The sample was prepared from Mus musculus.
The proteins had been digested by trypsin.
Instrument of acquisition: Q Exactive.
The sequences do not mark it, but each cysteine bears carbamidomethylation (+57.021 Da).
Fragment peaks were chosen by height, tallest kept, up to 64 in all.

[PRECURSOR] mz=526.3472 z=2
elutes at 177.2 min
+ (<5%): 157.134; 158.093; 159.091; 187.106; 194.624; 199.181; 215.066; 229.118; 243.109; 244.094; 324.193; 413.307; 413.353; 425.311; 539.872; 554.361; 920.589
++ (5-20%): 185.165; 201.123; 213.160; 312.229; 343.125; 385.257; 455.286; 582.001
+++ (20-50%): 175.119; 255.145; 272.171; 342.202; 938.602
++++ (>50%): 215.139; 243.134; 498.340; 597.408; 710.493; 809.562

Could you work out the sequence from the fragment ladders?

Precursor: m/z 526.3472; charge: 2+; neutral mass: 1050.680 Da.

y series, reading in from the C-terminus, initial value water plus a proton (19.018):
y1 175.119: +156.101 = R
y2 272.171: +97.052 = P
y3 385.257: +113.086 = L/I
y4 498.340: +113.083 = L/I
y5 597.408: +99.068 = V
y6 710.493: +113.085 = L/I
y7 809.562: +99.069 = V
y8 938.602: +129.040 = E
From the last y ion to the whole peptide (MH+): 113.09 = L/I

For the b series, read from the N-terminus and start from a proton (1.007):
b2 243.134: +242.127 = a gap, perhaps E + L/I, or K + N
b3 342.202: +99.068 = V
b4 455.286: +113.084 = L/I

The match is the peptide IEVLVLLPR. Its calculated mass is 1050.680 Da. The masses do not tell L from I, so that choice is not read from the ladders.

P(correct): 99%
Fragment annotation: 243.134 is b2; 809.562 is y7; 597.408 is y5; 710.493 is y6; 498.340 is y4; 215.139 is a2; 342.202 is b3; 938.602 is y8; 255.145 is y2-17; 272.171 is y2; 175.119 is y1; 213.160 is int VL; 185.165 is int VL-28; 385.257 is y3; 201.123 is int EV-28; 455.286 is b4; 312.229 is int VLV; 920.589 is y8-18; 229.118 is int EV; 425.311 is int VLVL; 324.193 is b3-18; 158.093 is y1-17